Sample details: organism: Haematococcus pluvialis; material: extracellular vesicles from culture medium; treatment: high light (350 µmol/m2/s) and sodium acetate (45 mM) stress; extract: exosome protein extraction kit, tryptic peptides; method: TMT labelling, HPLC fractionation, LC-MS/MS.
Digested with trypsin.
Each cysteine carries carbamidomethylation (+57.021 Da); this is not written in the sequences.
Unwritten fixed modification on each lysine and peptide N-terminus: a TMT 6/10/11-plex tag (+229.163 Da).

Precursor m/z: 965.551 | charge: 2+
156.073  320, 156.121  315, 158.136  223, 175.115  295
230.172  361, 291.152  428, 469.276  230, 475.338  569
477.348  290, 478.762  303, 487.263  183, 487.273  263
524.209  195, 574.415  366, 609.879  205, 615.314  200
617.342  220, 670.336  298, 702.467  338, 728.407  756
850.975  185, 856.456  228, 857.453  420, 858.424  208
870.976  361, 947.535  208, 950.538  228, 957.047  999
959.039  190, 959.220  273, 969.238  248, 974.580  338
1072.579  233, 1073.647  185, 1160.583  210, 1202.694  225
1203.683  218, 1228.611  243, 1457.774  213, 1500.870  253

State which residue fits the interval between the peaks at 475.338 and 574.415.
The step is 99.077; valine (V) has residue mass 99.068 and matches it.

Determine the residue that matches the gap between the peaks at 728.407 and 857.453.
The match is glutamate (E): gap 129.046, residue mass 129.043.

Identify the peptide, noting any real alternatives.
EAGQLEVNSAQVVK (99%)

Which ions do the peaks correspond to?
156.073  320 [unknown], 156.121  315 [unknown], 158.136  223 [unknown], 175.115  295 [unknown]
230.172  361 [unknown], 291.152  428 [unknown], 469.276  230 [unknown], 475.338  569 [y2]
477.348  290 [unknown], 478.762  303 [unknown], 487.263  183 [unknown], 487.273  263 [b3]
524.209  195 [unknown], 574.415  366 [y3], 609.879  205 [unknown], 615.314  200 [unknown]
617.342  220 [unknown], 670.336  298 [unknown], 702.467  338 [y4], 728.407  756 [b5]
850.975  185 [unknown], 856.456  228 [unknown], 857.453  420 [b6], 858.424  208 [unknown]
870.976  361 [unknown], 947.535  208 [unknown], 950.538  228 [unknown], 957.047  999 [precursor-17^2]
959.039  190 [unknown], 959.220  273 [unknown], 969.238  248 [unknown], 974.580  338 [y7]
1072.579  233 [unknown], 1073.647  185 [y8], 1160.583  210 [unknown], 1202.694  225 [y9]
1203.683  218 [unknown], 1228.611  243 [unknown], 1457.774  213 [unknown], 1500.870  253 [y12]

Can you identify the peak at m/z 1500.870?
Peak at m/z 1500.870, assigned y12: the last 12 residues (GQLEVNSAQVVK), charge 1+.

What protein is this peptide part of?
GHMP_kinases_C domain-containing protein (HaLaN_27949, A0A6A0AAE8, Haematococcus lacustris), residues 61 to 74; it is shared, with other genes numbering 1.

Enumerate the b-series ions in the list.
b3, b5 and b6.

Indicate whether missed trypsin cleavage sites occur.
There are none.